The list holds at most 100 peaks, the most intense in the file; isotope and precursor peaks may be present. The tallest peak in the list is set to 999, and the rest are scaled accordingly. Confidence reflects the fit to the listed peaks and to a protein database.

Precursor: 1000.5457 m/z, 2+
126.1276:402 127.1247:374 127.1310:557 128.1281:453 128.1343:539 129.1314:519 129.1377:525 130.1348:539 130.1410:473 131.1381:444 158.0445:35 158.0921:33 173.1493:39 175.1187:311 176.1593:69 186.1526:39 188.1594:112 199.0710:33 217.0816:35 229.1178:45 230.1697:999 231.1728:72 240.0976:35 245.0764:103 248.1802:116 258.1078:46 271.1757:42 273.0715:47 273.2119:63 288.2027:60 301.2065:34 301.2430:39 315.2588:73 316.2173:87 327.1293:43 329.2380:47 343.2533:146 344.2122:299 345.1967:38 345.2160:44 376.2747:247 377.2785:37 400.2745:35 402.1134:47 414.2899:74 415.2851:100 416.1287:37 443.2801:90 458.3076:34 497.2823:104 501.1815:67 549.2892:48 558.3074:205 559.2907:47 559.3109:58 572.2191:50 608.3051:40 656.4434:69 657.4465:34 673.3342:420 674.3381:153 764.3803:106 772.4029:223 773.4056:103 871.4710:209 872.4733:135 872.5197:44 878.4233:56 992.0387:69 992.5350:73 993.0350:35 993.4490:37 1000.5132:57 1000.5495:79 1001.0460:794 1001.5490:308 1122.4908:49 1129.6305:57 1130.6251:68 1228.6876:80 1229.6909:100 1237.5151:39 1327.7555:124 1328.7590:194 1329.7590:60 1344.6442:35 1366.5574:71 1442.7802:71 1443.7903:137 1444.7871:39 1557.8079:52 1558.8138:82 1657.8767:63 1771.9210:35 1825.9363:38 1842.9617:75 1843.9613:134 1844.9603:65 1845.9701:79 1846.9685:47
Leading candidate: [TMT6plex]-NVDDVVEQSEVVAVLR (0.99)
Mods: a TMT 6/10/11-plex tag on the N-terminus; Molecular formula: C83[13C]4H147N22[15N]O30; Error: -1.0 ppm; Share of listed intensity explained: 69%; Source protein: Replication factor C subunit 2 (Rfc37, Q9VX15); Residues: 40-55; Species: Drosophila melanogaster; Measured neutral mass: 1999.077 Da; Order not fixed by the main ion series: E7-Q8, S9-E10, A13-V14
Fragment matches: 126.1276 is tag reporter | 127.1247 is tag reporter | 127.1310 is tag reporter | 128.1281 is tag reporter | 128.1343 is tag reporter | 129.1314 is tag reporter | 129.1377 is tag reporter | 130.1348 is tag reporter | 130.1410 is tag reporter | 131.1381 is tag reporter | 158.0921 is y1-NH3 | 175.1187 is y1 | 230.1697 is tag ion | 231.1728 is tag ion iso1 | 271.1757 is y2-NH3 | 288.2027 is y2 | 316.2173 is a1 | 344.2122 is b1 | 345.2160 is b1 iso1 | 415.2851 is a2 | 443.2801 is b2 | 458.3076 is y4 | 558.3074 is b3 | 559.3109 is b3 iso1 | 656.4434 is y6 | 657.4465 is y6 iso1 | 673.3342 is b4 | 674.3381 is b4 iso1 | 772.4029 is b5 | 773.4056 is b5 iso1 | 871.4710 is b6 | 872.4733 is b6 iso1 | 872.5197 is y8 | 992.0387 is prec-NH3(2+) | 992.5350 is prec-NH3(2+) iso1 | 993.0350 is prec-NH3(2+) iso2 | 1000.5495 is prec(2+) | 1228.6876 is y11 | 1229.6909 is y11 iso1 | 1327.7555 is y12 | 1328.7590 is y12 iso1 | 1329.7590 is y12 iso2 | 1344.6442 is b10 | 1442.7802 is y13 | 1557.8079 is y14 | 1558.8138 is y14 iso1

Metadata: Origin (species): Drosophila melanogaster. Sample conditions: run type: fraction series; strain: w1118; material: thorax (skeletal muscle), male; mixed conditions: age 1 week and 8 weeks; fraction: 6. Enzyme used for proteolysis: trypsin. The peptide ions were fragmented by HCD; the mass spectrometer was Orbitrap Fusion.